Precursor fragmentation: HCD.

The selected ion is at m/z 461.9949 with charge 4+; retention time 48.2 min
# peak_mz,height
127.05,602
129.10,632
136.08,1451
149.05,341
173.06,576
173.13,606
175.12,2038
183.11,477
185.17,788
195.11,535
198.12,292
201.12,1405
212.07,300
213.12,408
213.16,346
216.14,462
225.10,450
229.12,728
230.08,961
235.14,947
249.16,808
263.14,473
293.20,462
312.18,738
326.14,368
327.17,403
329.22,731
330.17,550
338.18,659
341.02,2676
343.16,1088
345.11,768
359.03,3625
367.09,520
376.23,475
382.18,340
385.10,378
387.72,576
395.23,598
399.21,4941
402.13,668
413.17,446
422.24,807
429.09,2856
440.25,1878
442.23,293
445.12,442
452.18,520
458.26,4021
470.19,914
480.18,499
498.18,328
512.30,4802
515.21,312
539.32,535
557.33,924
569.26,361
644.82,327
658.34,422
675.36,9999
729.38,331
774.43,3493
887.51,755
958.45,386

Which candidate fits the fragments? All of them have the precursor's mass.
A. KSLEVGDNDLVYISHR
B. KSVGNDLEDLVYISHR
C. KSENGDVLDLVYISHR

KSLEVGDNDLVYISHR, candidate A. Matching the b and y ions to the spectrum gives 16 for A, 11 for B and 11 for C.

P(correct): 0.99
Fragment assignments:
imm(Y): 136.08
int(GD): 173.06
int(SL-CO): 173.13
y1: 175.12
int(SL-H2O): 183.11
int(LV-CO): 185.17
b2-H2O: 198.12
int(SL): 201.12
int(LV): 213.16
b2: 216.14
int(SH): 225.10
int(EV): 229.12
int(DN): 230.08
int(VY-CO): 235.14
int(VY): 263.14
y2: 312.18
b3: 329.22
int(SLE): 330.17
y5 2+: 338.18
int(NDL): 343.16
int(DND): 345.11
y3-NH3: 382.18
y6 2+: 387.72
y3: 399.21
int(GDND): 402.13
b4-H2O: 440.25
int(NDLV): 442.23
b4: 458.26
y4: 512.30
b5-H2O: 539.32
b5: 557.33
y11 2+: 644.82
y5-NH3: 658.34
y5: 675.36
b7: 729.38
y6: 774.43
y7: 887.51
b9: 958.45